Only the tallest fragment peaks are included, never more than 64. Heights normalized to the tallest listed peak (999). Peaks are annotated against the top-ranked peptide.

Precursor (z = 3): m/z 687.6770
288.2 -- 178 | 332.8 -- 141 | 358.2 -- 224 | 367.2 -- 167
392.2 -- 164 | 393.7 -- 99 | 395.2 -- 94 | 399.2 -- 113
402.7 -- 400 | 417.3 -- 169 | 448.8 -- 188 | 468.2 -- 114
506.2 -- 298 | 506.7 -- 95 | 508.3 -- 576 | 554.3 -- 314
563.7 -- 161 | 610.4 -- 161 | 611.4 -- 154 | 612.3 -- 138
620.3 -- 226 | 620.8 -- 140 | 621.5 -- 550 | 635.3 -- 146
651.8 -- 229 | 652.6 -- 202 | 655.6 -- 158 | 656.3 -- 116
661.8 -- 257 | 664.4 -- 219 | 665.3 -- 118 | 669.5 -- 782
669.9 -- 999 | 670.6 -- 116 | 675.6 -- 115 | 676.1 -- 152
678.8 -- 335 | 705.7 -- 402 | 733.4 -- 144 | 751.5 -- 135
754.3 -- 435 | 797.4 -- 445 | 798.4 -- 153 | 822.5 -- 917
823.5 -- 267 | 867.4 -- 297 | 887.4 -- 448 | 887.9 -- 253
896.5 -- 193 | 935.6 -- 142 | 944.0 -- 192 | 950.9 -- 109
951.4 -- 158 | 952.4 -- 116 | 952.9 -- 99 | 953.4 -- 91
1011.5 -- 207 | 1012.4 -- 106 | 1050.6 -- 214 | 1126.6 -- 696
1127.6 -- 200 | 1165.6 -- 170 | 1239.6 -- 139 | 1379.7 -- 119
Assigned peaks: 288.2 (y(2) +LR), 417.3 (y(3) +E), 554.3 (y(4) +H), 797.4 (y(6) +DQ), 896.5 (y(7) +V), 448.8 (y(7) 2+), 1011.5 (y(8) +D), 506.2 (y(8) 2+), 1126.6 (y(9) +D), 563.7 (y(9) 2+), 1239.6 (y(10) +I), 620.3 (y(10) 2+), 392.2 (b(1) +[+304.2071]-S), 664.4 (b(4) +ANS), 751.5 (b(5) +S), 822.5 (b(6) +A), 935.6 (b(7) +I), 1050.6 (b(8) +D), 1165.6 (b(9) +D), 1379.7 (b(11) +VD), 754.3 (b(12) 2+ +Q), 887.4 (b(14) 2+ +HE), 944.0 (b(15) 2+ +L), 733.4 (b(5)-H2O), 399.2 (y(6) 2+ or y(3)-H2O), 665.3 (b(4) isotope), 798.4 (y(6) isotope), 823.5 (b(6) isotope), 1012.4 (y(8) isotope), 1127.6 (y(9) isotope)
What it could be:
1. [+304.2071]-SANSSAIDDVDQHELR (prob. 99%)
Elemental formula: C78[13C]7H138N24[15N]2O33 | Intensity explained: 48% | Cleavages seen: 13 of 15 | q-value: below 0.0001 | Protein match: Cytochrome P450 monooxygenase (KY5_8071c, A0A291QN04) | Residues: 110-125 | Protein's organism: Streptomyces formicae | Precursor neutral mass: 2060.009 Da | Residues the ladder does not order: A2-S4

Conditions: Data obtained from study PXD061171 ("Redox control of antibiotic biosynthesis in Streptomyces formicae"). The sample was obtained from Streptomyces formicae. Sample details: material: whole-cell biomass; medium: SFM agar; time: 5 days growth. The proteins underwent trypsin digestion. Measured on Orbitrap Eclipse (CID). Low-resolution MS/MS; allow 0.5 m/z on fragment masses.